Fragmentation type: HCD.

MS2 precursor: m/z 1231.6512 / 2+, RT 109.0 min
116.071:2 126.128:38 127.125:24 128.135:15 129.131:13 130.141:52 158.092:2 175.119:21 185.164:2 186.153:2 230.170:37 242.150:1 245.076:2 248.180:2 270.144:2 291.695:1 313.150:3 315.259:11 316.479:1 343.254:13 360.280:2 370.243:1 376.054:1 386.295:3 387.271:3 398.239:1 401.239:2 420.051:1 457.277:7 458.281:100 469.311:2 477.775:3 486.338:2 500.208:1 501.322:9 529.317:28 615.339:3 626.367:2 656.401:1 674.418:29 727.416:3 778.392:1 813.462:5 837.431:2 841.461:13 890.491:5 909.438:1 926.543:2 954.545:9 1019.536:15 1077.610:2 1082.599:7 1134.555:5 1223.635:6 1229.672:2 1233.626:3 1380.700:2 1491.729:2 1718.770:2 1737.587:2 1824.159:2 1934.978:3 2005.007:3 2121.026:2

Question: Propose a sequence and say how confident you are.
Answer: TKLDAPTNLQFVN(+0.98)ETDSTVLVR (very strong, 99%)

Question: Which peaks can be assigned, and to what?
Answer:
* 158.092 = y1-NH3
* 175.119 = y1
* 270.144 = int. APT
* 313.150 = int. PTN
* 370.243 = y3-NH3
* 387.271 = y3
* 401.239 = int. STVL
* 469.311 = y4-NH3
* 486.338 = y4
* 615.339 = b11++
* 656.401 = y6-H2O
* 674.418 = y6
* 778.392 = b14-NH3++
* 837.431 = b15++
* 890.491 = y8
* 1019.536 = y9
* 1082.599 = b10
* 1134.555 = y10
* 1229.672 = b11
* 1233.626 = y11
* 1380.700 = y12
* 1491.729 = y13-NH3
* 2005.007 = y18

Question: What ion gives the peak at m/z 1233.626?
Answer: m/z 1233.626 is assigned as y11, that is, the last 11 residues (VNETDSTVLVR), charge 1+.

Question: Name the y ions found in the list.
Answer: y1, y3, y4, y6, y8, y9, y10, y11, y12 and y18.

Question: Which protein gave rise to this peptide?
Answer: Fibronectin (FN1, P02751), residues 995 to 1016.